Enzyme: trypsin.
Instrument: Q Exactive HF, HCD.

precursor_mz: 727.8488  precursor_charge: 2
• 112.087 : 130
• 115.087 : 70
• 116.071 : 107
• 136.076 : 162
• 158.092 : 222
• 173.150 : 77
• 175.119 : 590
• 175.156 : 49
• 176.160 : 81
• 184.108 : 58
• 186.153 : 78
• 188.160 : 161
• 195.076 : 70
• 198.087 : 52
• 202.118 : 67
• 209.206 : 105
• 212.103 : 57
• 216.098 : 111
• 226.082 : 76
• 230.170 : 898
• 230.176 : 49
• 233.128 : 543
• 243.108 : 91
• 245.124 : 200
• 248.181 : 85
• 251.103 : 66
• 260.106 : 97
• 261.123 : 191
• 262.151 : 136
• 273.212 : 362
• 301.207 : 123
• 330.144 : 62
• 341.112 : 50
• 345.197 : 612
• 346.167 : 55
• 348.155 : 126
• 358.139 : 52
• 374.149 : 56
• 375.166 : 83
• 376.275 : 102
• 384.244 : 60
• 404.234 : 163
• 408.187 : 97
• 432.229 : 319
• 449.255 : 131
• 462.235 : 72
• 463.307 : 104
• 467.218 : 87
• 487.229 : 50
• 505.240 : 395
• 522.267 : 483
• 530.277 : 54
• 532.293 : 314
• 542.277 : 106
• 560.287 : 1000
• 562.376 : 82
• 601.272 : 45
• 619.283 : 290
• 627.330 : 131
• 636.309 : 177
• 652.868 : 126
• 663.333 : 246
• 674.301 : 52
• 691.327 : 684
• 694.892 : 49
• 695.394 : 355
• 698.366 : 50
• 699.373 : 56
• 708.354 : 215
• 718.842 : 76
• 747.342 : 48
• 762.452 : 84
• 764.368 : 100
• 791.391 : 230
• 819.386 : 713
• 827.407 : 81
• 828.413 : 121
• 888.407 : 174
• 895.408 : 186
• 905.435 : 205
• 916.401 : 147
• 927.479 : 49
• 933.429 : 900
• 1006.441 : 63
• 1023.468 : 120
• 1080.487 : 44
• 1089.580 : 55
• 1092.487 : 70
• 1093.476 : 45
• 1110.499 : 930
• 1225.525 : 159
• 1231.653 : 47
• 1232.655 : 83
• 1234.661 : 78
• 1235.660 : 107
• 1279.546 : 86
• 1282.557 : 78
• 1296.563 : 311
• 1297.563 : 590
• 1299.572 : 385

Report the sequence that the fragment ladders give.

The precursor ion at m/z 727.8488 carries charge 2+, so its neutral mass is 1453.683 Da.

y series (read from the C-terminus; start 19.018, water plus a proton):
y1 175.119: +156.101 = R
y2 262.151: +87.032 = S
y4 522.267: +260.116 = perhaps L/I + M(+15.99), or P + Y (order unknown)
y5 636.309: +114.042 = N
y6 764.368: +128.059 = Q
y7 895.408: +131.040 = M
y8 1023.468: +128.060 = Q
y9 1110.499: +87.031 = S
Mass difference, last y ion to MH+: 344.19 = D with the terminal +229.16

b series read N-terminus first; origin at a proton (1.007):
b1 345.197: +344.190 = D with the terminal +229.16
b2 432.229: +87.032 = S
b3 560.287: +128.058 = Q
b4 691.327: +131.040 = M
b5 819.386: +128.059 = Q
b6 933.429: +114.043 = N

Putting the steps together: [TMT6plex]-DSQMQN(260.116 Da)SR. This is not a full sequence.

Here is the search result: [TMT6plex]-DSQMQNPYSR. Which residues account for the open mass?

Gap 260.116 -> PY (260.116)
Total: 1453.682 Da calculated, 1453.683 Da from the precursor.

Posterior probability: 0.99
Fragment assignments: 112.087 immonium R-NH3; 136.076 immonium Y; 158.092 y_1-NH3; 175.119 y_1; 184.108 int NP-CO; 198.087 int SQ-H2O; 212.103 int NP; 216.098 int SQ; 230.170 tag ion; 233.128 int PY-CO; 243.108 int QN; 245.124 y_2-NH3; 251.103 int YS; 260.106 int QM; 261.123 int PY; 262.151 y_2; 330.144 int PYS-H2O; 345.197 b_1; 348.155 int PYS; 374.149 int MQN; 375.166 int NPY; 404.234 a_2; 408.187 y_3-NH3; 432.229 b_2; 505.240 y_4-NH3; 522.267 y_4; 532.293 a_3; 542.277 b_3-H2O; 560.287 b_3; 619.283 y_5-NH3; 636.309 y_5; 663.333 a_4; 674.301 b_4-NH3; 691.327 b_4; 718.842 p-H2O^2; 747.342 y_6-NH3; 764.368 y_6; 791.391 a_5; 819.386 b_5; 895.408 y_7; 905.435 a_6; 916.401 b_6-NH3; 933.429 b_6; 1006.441 y_8-NH3; 1023.468 y_8; 1092.487 y_9-H2O; 1093.476 y_9-NH3; 1110.499 y_9